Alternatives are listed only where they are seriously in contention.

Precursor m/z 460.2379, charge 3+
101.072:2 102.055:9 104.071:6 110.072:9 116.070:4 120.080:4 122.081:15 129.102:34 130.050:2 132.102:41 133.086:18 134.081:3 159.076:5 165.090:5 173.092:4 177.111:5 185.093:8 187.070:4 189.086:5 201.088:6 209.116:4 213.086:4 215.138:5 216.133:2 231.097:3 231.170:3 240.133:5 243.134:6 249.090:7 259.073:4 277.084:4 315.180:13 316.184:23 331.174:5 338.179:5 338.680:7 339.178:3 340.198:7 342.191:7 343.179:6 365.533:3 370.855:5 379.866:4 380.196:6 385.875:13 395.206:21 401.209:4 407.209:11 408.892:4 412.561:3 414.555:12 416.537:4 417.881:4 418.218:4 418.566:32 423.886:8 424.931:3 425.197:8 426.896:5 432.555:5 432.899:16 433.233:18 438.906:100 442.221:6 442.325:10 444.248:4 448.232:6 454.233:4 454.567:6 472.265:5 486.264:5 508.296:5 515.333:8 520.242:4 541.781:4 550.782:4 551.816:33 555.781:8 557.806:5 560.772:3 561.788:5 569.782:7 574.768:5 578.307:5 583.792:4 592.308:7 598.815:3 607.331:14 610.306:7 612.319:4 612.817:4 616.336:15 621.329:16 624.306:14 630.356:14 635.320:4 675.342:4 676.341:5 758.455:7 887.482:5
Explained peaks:
- imm Q, 101.07
- imm E, 102.06
- y1, 132.10
- b2-CH4SO, 213.09
- y2, 231.17
- a2, 249.09
- b2-H2O, 259.07
- b2, 277.08
- parent-CH4SO 3+, 438.91
- y7 2+, 444.25
- parent-H2O 3+, 454.23
- parent-NH3 3+, 454.57
- y8 2+, 508.30
- y4, 515.33
- y9 2+, 551.82
- b9 2+, 574.77
- y10-H2O 2+, 607.33
- y10 2+, 616.34
- b10 2+, 624.31
- y5, 630.36
- y6, 758.46
- y7, 887.48
Match: M(ox)ESKEKDRQVL - 0.99
Monoisotopic mass: 1377.6922 Da
Error: -0.2 ppm
Matched intensity: 35%
Protein: Squalene synthase (FDFT1, P37268)
Position in protein: 112-122
Species: Homo sapiens
Precursor neutral mass: 1377.692 Da
Order taken from the database: R8-Q9

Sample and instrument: The analysed material came from Homo sapiens. Recorded for this sample: strain: HMy2.C1R transfected with HLA-B*40:02; material: B lymphoblastoid cells; extract: HLA class I-bound peptides (W6/32 immunoaffinity, acid elution). The peptides went into the measurement without being digested by a protease. The instrument was Q Exactive, and the fragmentation method was HCD.